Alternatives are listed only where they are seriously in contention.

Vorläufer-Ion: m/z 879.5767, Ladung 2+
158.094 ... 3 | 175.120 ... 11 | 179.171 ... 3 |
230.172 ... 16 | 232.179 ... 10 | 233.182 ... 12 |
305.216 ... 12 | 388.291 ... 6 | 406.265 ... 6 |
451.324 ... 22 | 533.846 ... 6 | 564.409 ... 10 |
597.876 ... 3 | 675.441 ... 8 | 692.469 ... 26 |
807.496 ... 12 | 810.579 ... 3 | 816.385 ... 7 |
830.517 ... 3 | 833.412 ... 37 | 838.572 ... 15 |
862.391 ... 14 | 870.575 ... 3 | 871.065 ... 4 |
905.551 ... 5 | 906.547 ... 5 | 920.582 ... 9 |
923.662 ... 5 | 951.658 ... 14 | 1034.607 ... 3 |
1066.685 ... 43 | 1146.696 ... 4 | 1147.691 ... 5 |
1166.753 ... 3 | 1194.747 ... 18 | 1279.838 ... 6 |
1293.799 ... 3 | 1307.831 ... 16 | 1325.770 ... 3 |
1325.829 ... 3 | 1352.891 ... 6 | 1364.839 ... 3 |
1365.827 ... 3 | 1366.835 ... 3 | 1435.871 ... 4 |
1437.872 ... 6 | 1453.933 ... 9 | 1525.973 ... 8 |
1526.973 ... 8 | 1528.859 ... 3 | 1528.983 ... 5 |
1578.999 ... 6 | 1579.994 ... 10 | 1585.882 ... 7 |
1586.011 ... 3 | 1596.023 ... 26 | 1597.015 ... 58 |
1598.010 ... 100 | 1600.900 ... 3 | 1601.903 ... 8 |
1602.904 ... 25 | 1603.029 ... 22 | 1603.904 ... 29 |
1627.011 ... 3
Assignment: (+304.21)-TK(+304.21)IDQLK(+304.21)
Match probability: 0.99
Other contenders: none found
Mods: a TMTpro tag on the N-terminus, a TMTpro tag on K2 and a TMTpro tag on K7
Chemical formula: C61[13C]21H143N13[15N]6O21
Mass error: +8.9 ppm
Matched intensity: 33%
Bonds covered: 6 of 6
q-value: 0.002
Protein's organism: Mus musculus
Stretches of unproven order: none
Peaks accounted for: cleaved tag at 305.216, b1 at 406.265, y1 at 451.324, b4²⁺ at 533.846, y2 at 564.409, b5²⁺ at 597.876, y3-NH3 at 675.441, y3 at 692.469, y4 at 807.496, a2 at 810.579, b2 at 838.572, precursor-H2O²⁺ at 870.575, precursor-NH3²⁺ at 871.065, y5 at 920.582, a3 at 923.662, b3 at 951.658, b4 at 1066.685, a5 at 1166.753, b5 at 1194.747, a6 at 1279.838, b6 at 1307.831, y6 at 1352.891

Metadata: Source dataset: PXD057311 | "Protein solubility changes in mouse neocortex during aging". Source organism: Mus musculus. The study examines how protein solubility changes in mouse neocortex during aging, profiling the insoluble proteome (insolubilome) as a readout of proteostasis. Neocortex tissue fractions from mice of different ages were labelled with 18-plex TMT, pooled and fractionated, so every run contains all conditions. Experimental condition: run type: fraction series; material: neocortex; fraction: basic pH fraction 20. Enzyme used for proteolysis: trypsin. The mass spectrometer used was Orbitrap Exploris 480, with HCD as the fragmentation method.